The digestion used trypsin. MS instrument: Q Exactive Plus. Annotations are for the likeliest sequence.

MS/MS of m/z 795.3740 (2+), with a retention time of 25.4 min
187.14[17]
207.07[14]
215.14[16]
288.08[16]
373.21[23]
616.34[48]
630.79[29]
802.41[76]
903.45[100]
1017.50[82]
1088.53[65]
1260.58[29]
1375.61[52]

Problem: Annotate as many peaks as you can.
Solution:
a2	187.14
b2	215.14
DGD internal	288.08
y3	373.21
y5	616.34
y12++	630.79
y7	802.41
y8	903.45
y9	1017.50
y10	1088.53
y12	1260.58
y13	1375.61

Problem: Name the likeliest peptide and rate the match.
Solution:
1. LTDGDANTGESRPEK [very strong]

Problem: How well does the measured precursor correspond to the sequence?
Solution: Theoretical m/z = 795.3737, thus error = +0.3 ppm.

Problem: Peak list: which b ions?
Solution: b2.